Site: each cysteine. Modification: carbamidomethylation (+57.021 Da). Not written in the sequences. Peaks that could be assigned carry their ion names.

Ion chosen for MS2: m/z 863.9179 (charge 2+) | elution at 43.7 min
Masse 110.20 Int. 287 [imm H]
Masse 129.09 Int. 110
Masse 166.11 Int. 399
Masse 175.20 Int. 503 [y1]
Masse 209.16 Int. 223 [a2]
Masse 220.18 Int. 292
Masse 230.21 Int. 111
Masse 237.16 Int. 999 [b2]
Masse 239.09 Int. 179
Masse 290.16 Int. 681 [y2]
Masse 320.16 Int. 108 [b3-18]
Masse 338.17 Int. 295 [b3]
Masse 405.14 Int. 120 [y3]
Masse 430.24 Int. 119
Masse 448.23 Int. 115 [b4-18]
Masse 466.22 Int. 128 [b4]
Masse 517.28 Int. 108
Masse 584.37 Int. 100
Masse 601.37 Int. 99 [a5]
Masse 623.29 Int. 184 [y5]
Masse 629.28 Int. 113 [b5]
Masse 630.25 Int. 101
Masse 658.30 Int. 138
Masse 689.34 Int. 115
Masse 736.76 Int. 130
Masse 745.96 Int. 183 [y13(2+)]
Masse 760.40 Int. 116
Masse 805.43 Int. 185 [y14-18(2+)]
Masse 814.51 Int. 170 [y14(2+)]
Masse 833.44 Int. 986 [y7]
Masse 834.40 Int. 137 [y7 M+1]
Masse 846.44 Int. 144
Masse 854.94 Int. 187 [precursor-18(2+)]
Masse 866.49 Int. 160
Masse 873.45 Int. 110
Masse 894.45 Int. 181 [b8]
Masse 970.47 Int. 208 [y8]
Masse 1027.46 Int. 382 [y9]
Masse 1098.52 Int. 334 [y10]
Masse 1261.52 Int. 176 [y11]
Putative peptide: VHTQYAGHPIAFDDR
Confidence: firm, 99%
Mods: none | Theoretical neutral mass: 1725.8223 Da | Precursor mass error: -0.6 ppm | Explained intensity: 74% | Bond coverage: 12 of 14 | Order not fixed by the main ion series: P9-I10, A11-F12

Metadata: Material from Salmonella phage SPN3US was analysed. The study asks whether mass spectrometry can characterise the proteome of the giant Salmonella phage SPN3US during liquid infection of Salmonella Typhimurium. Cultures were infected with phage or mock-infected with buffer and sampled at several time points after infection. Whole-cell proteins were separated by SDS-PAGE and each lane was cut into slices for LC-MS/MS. Experimental condition: material: cells; medium: M9CA medium with glucose. Proteolytic enzyme: trypsin. Recorded on Orbitrap Fusion Lumos. Fragment m/z values are accurate only to about 0.5.